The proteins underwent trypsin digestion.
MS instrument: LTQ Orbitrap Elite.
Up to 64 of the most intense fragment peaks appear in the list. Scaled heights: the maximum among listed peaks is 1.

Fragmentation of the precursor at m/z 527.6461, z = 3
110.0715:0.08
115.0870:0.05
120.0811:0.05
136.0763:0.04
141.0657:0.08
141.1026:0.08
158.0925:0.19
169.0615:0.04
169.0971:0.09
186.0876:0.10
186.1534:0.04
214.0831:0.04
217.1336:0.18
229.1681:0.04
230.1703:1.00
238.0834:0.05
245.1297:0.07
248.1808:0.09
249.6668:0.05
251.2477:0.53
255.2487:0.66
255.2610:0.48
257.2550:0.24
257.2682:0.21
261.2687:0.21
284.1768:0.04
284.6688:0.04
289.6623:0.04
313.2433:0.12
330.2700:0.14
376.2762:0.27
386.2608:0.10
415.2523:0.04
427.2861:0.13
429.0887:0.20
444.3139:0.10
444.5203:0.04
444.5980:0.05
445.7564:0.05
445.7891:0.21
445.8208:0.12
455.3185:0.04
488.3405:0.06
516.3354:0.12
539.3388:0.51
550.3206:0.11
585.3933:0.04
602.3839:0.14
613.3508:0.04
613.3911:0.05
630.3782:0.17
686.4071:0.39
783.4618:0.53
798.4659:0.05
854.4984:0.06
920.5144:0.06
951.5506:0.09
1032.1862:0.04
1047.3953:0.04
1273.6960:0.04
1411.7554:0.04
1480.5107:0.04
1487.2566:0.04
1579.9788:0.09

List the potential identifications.
* NASK(+229.16)PAPFYK(+229.16) (99%)

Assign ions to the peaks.
376.28  y1
539.34  y2
686.41  y3
783.46  y4
854.50  y5
951.55  y6
186.09  b2
630.38  b4
798.47  b6
169.06  b2-NH3
613.35  b4-NH3
158.09  a2
602.38  a4
516.34  int. ASK(+229.16)
613.39  int. ASK(+229.16)P
120.08  imm F
136.08  imm Y
230.17  whole tag

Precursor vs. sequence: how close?
Calculation gives m/z 527.6449, hence an error of +2.3 ppm.